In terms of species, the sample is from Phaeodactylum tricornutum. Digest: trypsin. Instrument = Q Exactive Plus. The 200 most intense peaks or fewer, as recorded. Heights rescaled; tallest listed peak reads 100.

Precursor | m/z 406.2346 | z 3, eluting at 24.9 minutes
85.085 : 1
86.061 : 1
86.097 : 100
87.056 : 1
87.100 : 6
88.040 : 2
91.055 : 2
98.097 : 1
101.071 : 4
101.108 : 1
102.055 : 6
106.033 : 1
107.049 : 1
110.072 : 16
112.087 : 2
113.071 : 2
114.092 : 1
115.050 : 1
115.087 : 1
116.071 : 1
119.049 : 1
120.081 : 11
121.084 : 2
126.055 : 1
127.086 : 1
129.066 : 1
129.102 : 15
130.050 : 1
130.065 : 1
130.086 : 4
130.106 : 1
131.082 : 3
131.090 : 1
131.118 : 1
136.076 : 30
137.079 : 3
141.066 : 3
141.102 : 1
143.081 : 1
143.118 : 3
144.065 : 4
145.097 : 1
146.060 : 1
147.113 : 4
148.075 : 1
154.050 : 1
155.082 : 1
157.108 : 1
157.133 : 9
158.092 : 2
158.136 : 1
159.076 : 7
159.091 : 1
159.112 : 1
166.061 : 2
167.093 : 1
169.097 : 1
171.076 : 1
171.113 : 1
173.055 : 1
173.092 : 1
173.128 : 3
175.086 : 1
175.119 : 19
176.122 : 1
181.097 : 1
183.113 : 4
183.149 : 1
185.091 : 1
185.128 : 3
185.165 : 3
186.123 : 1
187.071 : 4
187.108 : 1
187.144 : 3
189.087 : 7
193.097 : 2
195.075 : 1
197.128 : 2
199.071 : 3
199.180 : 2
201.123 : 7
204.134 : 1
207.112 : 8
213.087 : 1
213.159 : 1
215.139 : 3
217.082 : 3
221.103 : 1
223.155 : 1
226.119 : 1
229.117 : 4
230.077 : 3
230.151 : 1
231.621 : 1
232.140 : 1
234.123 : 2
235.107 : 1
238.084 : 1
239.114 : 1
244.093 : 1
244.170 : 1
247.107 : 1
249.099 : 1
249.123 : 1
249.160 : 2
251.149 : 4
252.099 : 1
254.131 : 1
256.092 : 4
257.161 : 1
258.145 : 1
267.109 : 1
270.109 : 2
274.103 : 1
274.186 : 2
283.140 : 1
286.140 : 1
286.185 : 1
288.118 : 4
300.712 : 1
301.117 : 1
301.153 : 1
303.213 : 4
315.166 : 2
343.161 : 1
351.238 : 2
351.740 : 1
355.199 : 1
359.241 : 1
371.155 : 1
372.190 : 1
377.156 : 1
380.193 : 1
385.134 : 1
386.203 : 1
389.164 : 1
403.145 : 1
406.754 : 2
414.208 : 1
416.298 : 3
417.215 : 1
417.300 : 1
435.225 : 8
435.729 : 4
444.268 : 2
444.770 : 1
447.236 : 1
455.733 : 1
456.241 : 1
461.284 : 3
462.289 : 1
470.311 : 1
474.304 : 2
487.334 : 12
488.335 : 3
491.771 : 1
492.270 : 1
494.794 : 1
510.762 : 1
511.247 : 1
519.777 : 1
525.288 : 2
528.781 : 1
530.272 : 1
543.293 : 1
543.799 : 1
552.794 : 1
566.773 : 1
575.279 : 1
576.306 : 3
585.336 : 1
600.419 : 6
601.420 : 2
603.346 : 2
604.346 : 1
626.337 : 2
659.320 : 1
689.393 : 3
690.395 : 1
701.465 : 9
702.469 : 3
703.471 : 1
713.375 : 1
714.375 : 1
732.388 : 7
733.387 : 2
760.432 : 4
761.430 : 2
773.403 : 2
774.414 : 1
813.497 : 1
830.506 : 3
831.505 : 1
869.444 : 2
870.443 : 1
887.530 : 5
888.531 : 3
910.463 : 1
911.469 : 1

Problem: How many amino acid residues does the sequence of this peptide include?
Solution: Residues: 11.

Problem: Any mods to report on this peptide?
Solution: Modifications to report: none.

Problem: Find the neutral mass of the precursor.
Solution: It comes to 1215.682 Da, via (m/z − 1.00728) × 3.

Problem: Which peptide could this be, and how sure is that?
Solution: IDTGETIAIKR [0.99]

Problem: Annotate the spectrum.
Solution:
175.119: y1
303.213: y2
416.298: y3
487.334: y4
244.170: y4++
600.419: y5
300.712: y5++
701.465: y6
351.238: y6++
830.506: y7
887.530: y8
444.268: y8++
494.794: y9++
229.117: b2
157.108: y1-H2O
158.092: y1-NH3
286.185: y2-NH3
470.311: y4-NH3
201.123: a2
131.082: internal TG-CO
141.066: internal TG-H2O
157.133: internal IA-CO
159.076: internal TG
185.128: internal IA
187.071: internal GE
187.144: internal TI-CO
189.087: internal DT-CO
197.128: internal TI-H2O
199.071: internal DT-H2O
215.139: internal TI
217.082: internal DT
256.092: internal DTG-H2O
270.109: internal TGE-H2O
274.103: internal DTG
288.118: internal TGE
389.164: internal TGET
403.145: internal DTGE
86.097: imm L/I
88.040: imm D
101.108: imm K
102.055: imm E
112.087: imm R-NH3
87.100: imm L/I M+1
158.136: internal IA-CO M+1
176.122: y1 M+1
351.740: y6++ M+1
417.300: y3 M+1
444.770: y8++ M+1
488.335: y4 M+1
601.420: y5 M+1
702.469: y6 M+1
703.471: y6 M+2
831.505: y7 M+1
888.531: y8 M+1

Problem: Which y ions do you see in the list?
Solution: y1, y2, y3, y4, y5, y6, y7, y8 and y9.

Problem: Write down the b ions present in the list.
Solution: b2.

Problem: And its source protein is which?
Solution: Cyclin-dependent kinase 2 homolog (PTTT1_LOCUS46187, A0A8J9X7J1), residues 16 to 26.